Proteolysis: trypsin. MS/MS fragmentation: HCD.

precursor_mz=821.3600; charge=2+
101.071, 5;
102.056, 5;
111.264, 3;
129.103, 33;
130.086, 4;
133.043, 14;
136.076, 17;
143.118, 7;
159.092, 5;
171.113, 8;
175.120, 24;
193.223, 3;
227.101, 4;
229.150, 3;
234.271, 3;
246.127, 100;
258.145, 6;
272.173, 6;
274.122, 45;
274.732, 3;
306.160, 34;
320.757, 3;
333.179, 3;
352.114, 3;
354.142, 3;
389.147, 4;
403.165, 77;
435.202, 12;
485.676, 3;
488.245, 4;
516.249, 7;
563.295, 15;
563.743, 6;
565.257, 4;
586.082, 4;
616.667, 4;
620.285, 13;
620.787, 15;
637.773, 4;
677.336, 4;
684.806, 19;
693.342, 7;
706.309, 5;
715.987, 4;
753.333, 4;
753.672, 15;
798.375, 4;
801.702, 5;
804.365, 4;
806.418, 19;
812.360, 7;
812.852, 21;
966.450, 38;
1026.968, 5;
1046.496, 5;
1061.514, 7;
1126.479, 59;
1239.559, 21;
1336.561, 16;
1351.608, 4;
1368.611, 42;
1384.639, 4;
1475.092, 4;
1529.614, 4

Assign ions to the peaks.
y1 175.120 | y2 306.160 | y3 435.202 | y4 563.295 | y7 806.418 | y8 966.450 | y9 1126.479 | y9 2+ 563.743 | y10 1239.559 | y10 2+ 620.285 | y11 1368.611 | y11 2+ 684.806 | b2 274.122 | b3 403.165 | b4 516.249 | b11 1336.561 | a1 133.043 | a2 246.127 | precursor-H2O 2+ 812.360 | precursor-NH3 2+ 812.852 | internal KE 258.145 | imm. E 102.056 | y10 2+ M+1 620.787

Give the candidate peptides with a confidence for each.
- C[Carbamidomethyl]IELC[Carbamidomethyl]C[Carbamidomethyl]GSVKEMR [0.90]

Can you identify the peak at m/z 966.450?
m/z 966.450, ion y8, the last 8 residues (CGSVKEMR), charge 1+.

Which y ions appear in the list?
y1, y2, y3, y4, y7, y8, y9, y10 and y11.